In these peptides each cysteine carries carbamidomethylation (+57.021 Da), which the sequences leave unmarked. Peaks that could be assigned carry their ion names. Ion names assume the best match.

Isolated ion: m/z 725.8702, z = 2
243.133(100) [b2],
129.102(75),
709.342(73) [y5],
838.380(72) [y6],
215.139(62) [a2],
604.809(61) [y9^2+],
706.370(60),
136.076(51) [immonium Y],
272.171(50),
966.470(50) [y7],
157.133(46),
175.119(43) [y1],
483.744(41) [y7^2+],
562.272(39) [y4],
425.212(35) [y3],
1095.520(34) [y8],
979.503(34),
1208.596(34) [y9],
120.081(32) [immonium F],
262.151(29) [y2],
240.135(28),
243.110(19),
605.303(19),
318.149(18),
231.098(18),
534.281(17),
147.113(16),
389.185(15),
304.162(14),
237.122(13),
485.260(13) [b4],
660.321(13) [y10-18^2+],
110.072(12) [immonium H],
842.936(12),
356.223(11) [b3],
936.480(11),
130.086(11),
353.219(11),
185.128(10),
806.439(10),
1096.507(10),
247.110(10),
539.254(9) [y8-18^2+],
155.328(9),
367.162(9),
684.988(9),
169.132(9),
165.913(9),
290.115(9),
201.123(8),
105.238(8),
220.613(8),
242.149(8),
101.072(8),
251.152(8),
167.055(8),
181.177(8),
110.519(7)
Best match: LELEKEFHYSR
How sure: very strong
Elemental formula: C66H99N17O20; Theoretical neutral mass: 1449.7252 Da; Cleavages seen: 9 of 10; Neutral mass: 1449.726 Da

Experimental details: Taxon: Homo sapiens. Conditions of this sample: strain: COLO320. Enzymatic digestion was performed using trypsin. Fragmentation by HCD.